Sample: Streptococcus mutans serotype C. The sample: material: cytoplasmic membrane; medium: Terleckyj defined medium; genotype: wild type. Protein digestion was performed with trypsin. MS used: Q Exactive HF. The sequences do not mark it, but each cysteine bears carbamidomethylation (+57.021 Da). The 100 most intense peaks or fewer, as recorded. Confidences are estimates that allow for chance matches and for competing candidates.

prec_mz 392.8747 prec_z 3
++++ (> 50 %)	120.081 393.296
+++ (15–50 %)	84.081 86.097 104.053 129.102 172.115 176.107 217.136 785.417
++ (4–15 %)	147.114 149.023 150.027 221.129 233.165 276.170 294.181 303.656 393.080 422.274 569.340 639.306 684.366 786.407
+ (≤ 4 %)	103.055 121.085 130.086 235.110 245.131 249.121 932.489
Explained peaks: 147.114 is y1+, 294.181 is y2+, 422.274 is y3+, 569.340 is y4+, 684.366 is y5+, 785.417 is y6+, 932.489 is y7+, 245.131 is b2+, 129.102 is y1-H2O+, 130.086 is y1-NH3+, 276.170 is y2-H2O+, 217.136 is a2+, 221.129 is int(FT-CO), 249.121 is int(FT), 84.081 is imm(K-NH3), 86.097 is imm(L/I), 104.053 is imm(M), 120.081 is imm(F), 121.085 is imm(F) 13C
Peptide: MLFTDFKFK
Conf.: 0.99
Lower-ranked matches: none
Molecular formula: C58H85N11O13S
Precursor mass error: -2.2 ppm
Explained intensity: 66%
Cleavages seen: 7 of 8
Source protein: DEAD-box ATP-dependent RNA helicase CshB (cshB, A0AAX1JZX5)
Protein positions: 1-9
Protein's organism: Streptococcus mutans